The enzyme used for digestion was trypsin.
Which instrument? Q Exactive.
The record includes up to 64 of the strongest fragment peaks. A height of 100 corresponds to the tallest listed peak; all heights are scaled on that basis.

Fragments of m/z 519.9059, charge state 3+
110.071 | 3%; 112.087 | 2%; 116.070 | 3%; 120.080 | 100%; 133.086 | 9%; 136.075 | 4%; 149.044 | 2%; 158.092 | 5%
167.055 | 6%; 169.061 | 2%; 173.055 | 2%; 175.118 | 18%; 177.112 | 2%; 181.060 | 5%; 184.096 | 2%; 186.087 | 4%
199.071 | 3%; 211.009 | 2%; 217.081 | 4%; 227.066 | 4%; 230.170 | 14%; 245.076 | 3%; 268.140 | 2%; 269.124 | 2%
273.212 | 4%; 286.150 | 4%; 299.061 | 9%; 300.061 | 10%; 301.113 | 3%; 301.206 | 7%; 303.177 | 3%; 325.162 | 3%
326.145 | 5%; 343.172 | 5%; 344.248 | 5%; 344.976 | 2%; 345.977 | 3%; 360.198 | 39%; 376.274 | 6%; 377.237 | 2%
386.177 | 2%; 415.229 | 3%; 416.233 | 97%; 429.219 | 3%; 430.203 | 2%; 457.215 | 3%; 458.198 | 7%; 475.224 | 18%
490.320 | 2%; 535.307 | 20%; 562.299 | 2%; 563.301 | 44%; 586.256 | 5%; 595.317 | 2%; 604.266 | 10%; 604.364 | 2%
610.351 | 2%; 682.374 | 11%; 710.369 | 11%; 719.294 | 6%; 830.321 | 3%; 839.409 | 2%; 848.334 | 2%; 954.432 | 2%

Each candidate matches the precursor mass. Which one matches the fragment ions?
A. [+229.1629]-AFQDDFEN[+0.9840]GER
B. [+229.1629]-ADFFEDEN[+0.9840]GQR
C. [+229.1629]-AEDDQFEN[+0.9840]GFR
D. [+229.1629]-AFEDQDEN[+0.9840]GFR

Answer: B

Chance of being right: 99%
Fragment assignments: imm. R-NH3 112.087, imm. F 120.080, y1-NH3 158.092, int(N[+0.9840]G) 173.055, y1 175.118, int(GQ) 186.087, int(ED-CO) 217.081, int(ED-H2O) 227.066, cleaved tag 230.170, int(ED) 245.076, a1 273.212, y2-NH3 286.150, int(N[+0.9840]GQ) 301.113, b1 301.206, y2 303.177, y3-NH3 343.172, y3 360.198, b2 416.233, y4-H2O 457.215, y4-NH3 458.198, y4 475.224, a3 535.307, b3 563.301, y5-H2O 586.256, y5 604.266, a4 682.374, b4 710.369, y6 719.294, y7-H2O 830.321, b5 839.409, y7 848.334, b6 954.432